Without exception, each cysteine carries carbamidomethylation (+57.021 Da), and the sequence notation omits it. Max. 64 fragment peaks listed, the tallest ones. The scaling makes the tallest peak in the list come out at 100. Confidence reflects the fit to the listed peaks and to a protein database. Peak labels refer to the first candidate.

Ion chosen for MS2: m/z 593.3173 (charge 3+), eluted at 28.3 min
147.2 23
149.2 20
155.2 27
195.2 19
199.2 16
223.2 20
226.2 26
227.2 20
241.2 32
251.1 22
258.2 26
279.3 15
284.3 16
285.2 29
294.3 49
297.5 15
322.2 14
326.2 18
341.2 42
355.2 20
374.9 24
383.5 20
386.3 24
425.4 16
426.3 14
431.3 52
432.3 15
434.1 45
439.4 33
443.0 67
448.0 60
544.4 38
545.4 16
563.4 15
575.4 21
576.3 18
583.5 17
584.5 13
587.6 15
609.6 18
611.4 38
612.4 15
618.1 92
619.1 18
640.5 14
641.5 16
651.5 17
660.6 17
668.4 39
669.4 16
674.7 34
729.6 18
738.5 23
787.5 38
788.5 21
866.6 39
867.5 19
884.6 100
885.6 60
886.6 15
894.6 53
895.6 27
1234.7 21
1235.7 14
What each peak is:
147.2 y1
241.2 b2-NH3
258.2 b2
294.3 y2
383.5 b7++
386.3 b3
431.3 y3
432.3 y3 M+1
443.0 y8++
448.0 b8++
544.4 y4
545.4 y4 M+1
575.4 y11-H2O++
583.5 a5
587.6 prec-H2O+++
611.4 b5
612.4 b5 M+1
618.1 b12++
640.5 a6
641.5 y5-H2O
651.5 b6-NH3
668.4 b6
669.4 b6 M+1
674.7 b13++
787.5 y7
788.5 y7 M+1
884.6 y8
885.6 y8 M+1
894.6 b8
895.6 b8 M+1
1234.7 b12
1235.7 b12 M+1
Suggested sequence: TRKPQGPEPGADIHFK 99%
Modified residues: none | Calculated monoisotopic mass: 1776.9271 Da | Precursor mass error: +1.7 ppm | Explained intensity: 61% | Protein: Chaperone protein DNAJ, putative (Tb09.211.0330, Q38EC6) | Protein positions: 68-83 | Species: Trypanosoma brucei | Precursor neutral mass: 1776.930 Da | Residues whose order the peaks leave open: T1-R2, P4-Q5, G10-D12

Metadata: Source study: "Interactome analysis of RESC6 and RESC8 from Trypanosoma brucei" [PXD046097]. Sample source (organism): Trypanosoma brucei. The study asks how the organizer protein RESC14 shapes protein interactions within the RNA editing substrate binding complex in Trypanosoma brucei mitochondria. RESC6 and RESC8 were TurboID-tagged in a RESC14 RNAi background, biotinylated mitochondrial proteins were pulled down with streptavidin, and the parental 29-13 cells served as the negative control. The sample: strain: procyclic form 29-13; material: mitochondrial extract; extract: streptavidin pulldown of biotinylated proteins; genotype: RESC8-TurboID, RESC14 RNAi. Digestion: trypsin. Recorded with HCD fragmentation (instrument: Orbitrap Fusion Lumos). Fragment masses are of low resolution, good to about 0.5 m/z.